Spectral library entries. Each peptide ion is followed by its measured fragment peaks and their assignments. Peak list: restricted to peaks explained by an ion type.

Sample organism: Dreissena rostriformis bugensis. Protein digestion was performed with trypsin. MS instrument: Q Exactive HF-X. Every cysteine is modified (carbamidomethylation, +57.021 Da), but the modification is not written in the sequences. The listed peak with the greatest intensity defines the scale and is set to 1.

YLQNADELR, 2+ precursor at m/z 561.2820
101.071[0.19] [Q immonium]
102.055[0.03] [E immonium]
136.076[1.00] [Y immonium]
158.092[0.05] [y1-NH3]
175.119[0.34] [y1]
242.149[0.06] [int. LQ]
243.108[0.04] [int. QN]
245.076[0.04] [int. DE]
249.160[0.75] [a2]
271.176[0.03] [y2-NH3]
277.154[0.14] [b2]
288.203[0.28] [y2]
399.231[0.04] [y3-H2O]
414.203[0.19] [y7-H2O++]
417.246[0.24] [y3]
532.274[0.18] [y4]
603.309[0.23] [y5]
700.324[0.07] [y6-NH3]
717.352[0.59] [y6]
827.399[0.13] [y7-H2O]
828.386[0.40] [y7-NH3]
845.411[0.54] [y7]
958.492[0.11] [y8]
Confidence: very strong

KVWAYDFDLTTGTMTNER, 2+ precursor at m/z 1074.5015
120.081[0.41] [F immonium]
136.075[0.34] [Y immonium]
175.119[0.57] [y1]
287.135[0.33] [y2-NH3]
357.193[0.24] [int. VWA]
414.251[0.37] [b3]
457.291[0.27] [a4]
485.289[0.48] [b4]
648.354[0.25] [b5]
650.289[0.30] [y5]
763.379[0.31] [b6]
808.363[0.61] [y7]
909.402[0.82] [y8]
1010.452[0.97] [y9]
1065.491[0.35] [prec-H2O++]
1123.535[1.00] [y10]
1238.570[0.51] [y11]
1239.568[0.58] [y11 iso1]
1385.635[0.76] [y12]
1500.654[0.71] [y13]
1663.719[0.49] [y14]
Confidence: very strong

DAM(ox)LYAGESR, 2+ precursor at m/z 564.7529
102.055[0.11] [E immonium]
112.087[0.07] [R-NH3 immonium]
136.076[0.34] [Y immonium]
158.092[0.11] [y1-NH3]
159.077[0.19] [a2]
175.119[0.61] [y1]
187.072[0.22] [b2]
217.082[0.08] [int. ES]
245.125[0.06] [y2-NH3]
262.152[0.34] [y2]
270.108[0.11] [b3-CH4SO]
316.097[0.07] [b3-H2O]
334.106[0.64] [b3]
447.191[0.07] [b4]
448.215[0.33] [y4]
519.252[0.66] [y5]
532.753[0.14] [prec-CH4SO++]
682.315[1.00] [y6]
795.398[0.68] [y7]
878.436[0.08] [y8-CH4SO]
Confidence: very strong

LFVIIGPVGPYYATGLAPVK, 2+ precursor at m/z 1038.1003
120.081[0.21] [F immonium]
129.102[0.16] [y1-H2O]
136.076[0.16] [Y immonium]
147.112[0.10] [y1]
169.134[0.08] [int. PV-CO]
185.164[0.06] [int. VI-CO]
197.129[0.11] [int. PV]
199.181[0.08] [int. II-CO]
213.159[0.06] [int. VI]
227.175[0.07] [int. II]
233.165[0.14] [a2]
247.145[0.07] [int. FV]
261.160[0.71] [b2]
284.197[0.06] [int. IIG]
343.235[0.18] [y3]
360.228[1.00] [b3]
396.259[0.07] [y4-H2O]
414.270[0.10] [y4]
445.318[0.17] [a4]
473.312[0.28] [b4]
685.424[0.12] [y7]
756.462[0.09] [y8]
1179.636[0.19] [y11]
1236.661[0.26] [y12]
1432.781[0.35] [y14]
1489.800[0.51] [y15]
1602.869[0.11] [y16]
Confidence: very strong